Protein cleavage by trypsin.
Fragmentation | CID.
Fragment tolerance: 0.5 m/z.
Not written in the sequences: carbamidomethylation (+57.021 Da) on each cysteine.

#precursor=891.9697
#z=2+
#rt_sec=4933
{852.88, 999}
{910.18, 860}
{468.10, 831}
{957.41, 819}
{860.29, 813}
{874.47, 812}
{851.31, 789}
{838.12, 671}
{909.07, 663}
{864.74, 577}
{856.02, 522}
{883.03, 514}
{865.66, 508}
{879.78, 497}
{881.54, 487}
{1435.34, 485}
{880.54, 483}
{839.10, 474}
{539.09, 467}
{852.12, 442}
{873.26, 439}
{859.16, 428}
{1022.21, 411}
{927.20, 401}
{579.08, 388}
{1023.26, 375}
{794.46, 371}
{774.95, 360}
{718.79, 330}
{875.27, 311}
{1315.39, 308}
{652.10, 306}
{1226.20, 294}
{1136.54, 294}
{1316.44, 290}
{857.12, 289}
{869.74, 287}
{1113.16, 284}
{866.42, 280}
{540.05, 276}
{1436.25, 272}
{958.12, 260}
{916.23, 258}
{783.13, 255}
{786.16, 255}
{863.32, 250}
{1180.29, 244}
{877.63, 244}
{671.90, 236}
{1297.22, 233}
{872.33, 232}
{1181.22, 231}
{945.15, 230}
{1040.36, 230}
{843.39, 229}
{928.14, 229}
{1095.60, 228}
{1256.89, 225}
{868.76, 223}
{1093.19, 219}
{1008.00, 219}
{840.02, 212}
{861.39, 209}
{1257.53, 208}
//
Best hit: TVSDSLSALAWIAYTGK (99%)
PTMs: none | Theoretical neutral mass: 1781.9200 Da | Precursor mass error: +2.7 ppm | Backbone bonds with an ion: 8 of 16 | Neutral mass: 1781.925 Da
What each peak is:
mz,ion
468.10,y4+
539.09,y5+
652.10,y6+
671.90,b7-H2O+
838.12,y7+
883.03,p-H2O++
909.07,y8+
945.15,b10+
1022.21,y9+
1093.19,y10+
1180.29,y11+
1181.22,y11+ M+1
1315.39,b13+
1316.44,b13+ M+1